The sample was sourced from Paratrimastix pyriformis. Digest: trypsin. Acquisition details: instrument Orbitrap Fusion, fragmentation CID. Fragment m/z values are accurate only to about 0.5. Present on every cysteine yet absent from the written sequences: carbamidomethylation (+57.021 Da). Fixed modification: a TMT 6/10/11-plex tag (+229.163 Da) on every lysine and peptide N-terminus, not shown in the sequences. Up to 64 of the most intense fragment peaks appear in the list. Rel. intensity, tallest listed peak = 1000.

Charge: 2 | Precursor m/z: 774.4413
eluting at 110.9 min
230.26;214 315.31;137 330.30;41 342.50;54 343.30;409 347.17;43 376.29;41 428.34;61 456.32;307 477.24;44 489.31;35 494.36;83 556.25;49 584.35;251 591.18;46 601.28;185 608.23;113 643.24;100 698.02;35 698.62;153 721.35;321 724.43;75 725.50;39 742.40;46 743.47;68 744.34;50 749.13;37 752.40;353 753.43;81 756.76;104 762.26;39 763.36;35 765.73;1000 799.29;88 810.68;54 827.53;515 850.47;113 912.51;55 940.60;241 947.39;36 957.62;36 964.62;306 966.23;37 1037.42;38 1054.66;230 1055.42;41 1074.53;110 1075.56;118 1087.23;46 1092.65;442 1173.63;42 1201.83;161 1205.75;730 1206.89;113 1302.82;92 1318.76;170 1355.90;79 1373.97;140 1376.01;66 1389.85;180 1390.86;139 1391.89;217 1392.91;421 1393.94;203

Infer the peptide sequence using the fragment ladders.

The precursor has m/z 774.4413 and charge 2+, which gives a neutral mass of 1546.868 Da.

y series, reading in from the C-terminus, initial value water plus a proton (19.018):
y(n) 347.17: +328.15 = an unresolved gap
y(n) 494.36: +147.19 = F
y(n) 608.23: +113.87 = N
y(n) 721.35: +113.12 = L/I
y(n) 850.47: +129.12 = E
y(n) 964.62: +114.15 = N
y(n) 1092.65: +128.03 = Q
y(n) 1205.75: +113.10 = L/I
From: last y ion; to: whole peptide (MH+); difference: 342.13 = L/I with the terminal +229.16

The b ladder begins at 1.007 (a proton) and is read from the N-terminus:
b1 343.30: +342.29 = L/I with the terminal +229.16
b2 456.32: +113.02 = L/I
b3 584.35: +128.03 = Q
b4 698.62: +114.27 = N
b5 827.53: +128.91 = E
b6 940.60: +113.07 = L/I
b7 1054.66: +114.06 = N
b8 1201.83: +147.17 = F
b9 1302.82: +100.99 = T
b10 1373.97: +71.15 = A
Remaining mass between the last b ion and MH+ - H2O: 155.89 = R

The sequence assigned to this spectrum is LLQNELNFTAR, and its computed mass is 1546.867 Da. The steps do not tell L from I, so the letters chosen there are not shown by the ladders.

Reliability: 99%
Fragment annotation: {"315.31": "a(1)", "330.30": "y(3)-NH3", "343.30": "b(1)", "347.17": "y(3)", "428.34": "a(2)", "456.32": "b(2)", "477.24": "y(4)-NH3", "494.36": "y(4)", "556.25": "a(3)", "584.35": "b(3)", "608.23": "y(5)", "698.62": "b(4)", "721.35": "y(6)", "765.73": "precursor-H2O^2+", "810.68": "b(5)-NH3", "827.53": "b(5)", "850.47": "y(7)", "940.60": "b(6)", "947.39": "y(8)-NH3", "964.62": "y(8)", "1054.66": "b(7)", "1074.53": "y(9)-H2O", "1075.56": "y(9)-NH3", "1092.65": "y(9)", "1173.63": "a(8)", "1201.83": "b(8)", "1205.75": "y(10)", "1206.89": "y(10) isotope", "1302.82": "b(9)", "1355.90": "b(10)-H2O", "1373.97": "b(10)"}